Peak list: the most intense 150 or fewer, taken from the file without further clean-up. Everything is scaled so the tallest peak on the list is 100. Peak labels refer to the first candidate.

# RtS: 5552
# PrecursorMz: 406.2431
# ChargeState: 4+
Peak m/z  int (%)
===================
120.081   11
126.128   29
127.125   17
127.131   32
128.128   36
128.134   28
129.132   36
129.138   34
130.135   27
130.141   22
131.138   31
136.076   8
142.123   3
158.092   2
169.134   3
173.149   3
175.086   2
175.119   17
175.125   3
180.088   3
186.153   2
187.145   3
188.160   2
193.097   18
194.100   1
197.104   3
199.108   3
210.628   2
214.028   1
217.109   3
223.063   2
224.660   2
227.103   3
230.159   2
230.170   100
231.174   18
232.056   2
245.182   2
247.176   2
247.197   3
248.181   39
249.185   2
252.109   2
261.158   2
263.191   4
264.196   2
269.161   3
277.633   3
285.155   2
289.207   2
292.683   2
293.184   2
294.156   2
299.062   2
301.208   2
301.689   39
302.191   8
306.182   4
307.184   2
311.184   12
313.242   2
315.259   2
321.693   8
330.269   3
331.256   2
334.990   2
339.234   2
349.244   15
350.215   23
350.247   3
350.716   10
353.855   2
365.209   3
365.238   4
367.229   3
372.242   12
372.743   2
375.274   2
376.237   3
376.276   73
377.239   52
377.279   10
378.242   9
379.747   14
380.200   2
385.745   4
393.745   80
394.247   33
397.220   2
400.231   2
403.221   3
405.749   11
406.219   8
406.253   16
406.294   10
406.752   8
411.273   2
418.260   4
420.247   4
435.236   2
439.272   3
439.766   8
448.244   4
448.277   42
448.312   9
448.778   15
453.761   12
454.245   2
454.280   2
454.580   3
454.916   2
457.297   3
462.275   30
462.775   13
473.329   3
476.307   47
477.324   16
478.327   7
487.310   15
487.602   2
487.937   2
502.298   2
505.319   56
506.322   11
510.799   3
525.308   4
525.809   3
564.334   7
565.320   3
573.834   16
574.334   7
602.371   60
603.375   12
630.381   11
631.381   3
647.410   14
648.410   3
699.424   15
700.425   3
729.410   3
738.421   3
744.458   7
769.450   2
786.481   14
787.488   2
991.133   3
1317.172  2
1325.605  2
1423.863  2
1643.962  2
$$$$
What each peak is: 230.170 [intact tag], 393.745 [b5²⁺], 376.276 [y1], 602.371 [y3], 505.319 [y2], 377.239 [b1], 476.307 [b2], 301.689 [y3²⁺], 129.132 [reporter], 128.128 [reporter], 129.138 [reporter], 394.247 [b5²⁺ iso1], 127.131 [reporter], 131.138 [reporter], 462.275 [b6²⁺], 126.128 [reporter], 128.134 [reporter], 130.135 [reporter], 350.215 [y4²⁺], 130.141 [reporter], 231.174 [intact tag iso1], 127.125 [reporter], 573.834 [y8²⁺], 699.424 [y4], 349.244 [a1], 487.310 [y2-H2O], 786.481 [b5], 462.775 [b6²⁺ iso1], 453.761 [b6-NH3²⁺], 311.184 [int PGR], 603.375 [y3 iso1], 506.322 [y2 iso1], 630.381 [b4], 120.081 [imm. F], 350.716 [y4²⁺ iso1], 377.279 [y1 iso1], 448.312 [a2], 378.242 [b1 iso1], 302.191 [y3²⁺ iso1], 574.334 [y8²⁺ iso1], 448.244 [int PGRH], 525.308 [y7²⁺], 700.425 [y4 iso1], 510.799 [b7²⁺], 631.381 [b4 iso1], 227.103 [int PE], 350.247 [a1 iso1], 565.320 [y8-NH3²⁺], 199.108 [int PE-CO], 525.809 [y7²⁺ iso1], 292.683 [y3-H2O²⁺], 787.488 [b5 iso1], 769.450 [b5-NH3], 293.184 [y3-H2O²⁺ iso1]
What it could be:
* [TMT6plex]-FVPGRHPPEK[TMT6plex] - 99%
Mods: a TMT 6/10/11-plex tag on the N-terminus and a TMT 6/10/11-plex tag on K10
Formula: C70[13C]8H122N18[15N]2O17
Theoretical neutral mass: 1620.9506 Da
Error: -4.5 ppm
Share of listed intensity explained: 71%
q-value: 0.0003
Source protein: Heat shock 70 kDa protein 12B (HSPA12B, Q96MM6)
Residues: 551-560
Organism: Homo sapiens

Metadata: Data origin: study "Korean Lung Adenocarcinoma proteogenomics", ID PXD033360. Species of origin: Homo sapiens. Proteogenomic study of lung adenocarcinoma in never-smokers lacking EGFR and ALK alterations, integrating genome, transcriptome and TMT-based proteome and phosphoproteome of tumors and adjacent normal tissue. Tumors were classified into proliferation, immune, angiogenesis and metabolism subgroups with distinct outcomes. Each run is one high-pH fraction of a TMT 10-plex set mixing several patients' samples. The sample: material: lung tissue; clinical group: never-smoker lung adenocarcinoma without EGFR or ALK alteration; extract: tryptic peptides, high-pH reversed-phase fraction, global proteome; fraction: 14. Cleaved with trypsin. These are HCD spectra acquired on Q Exactive.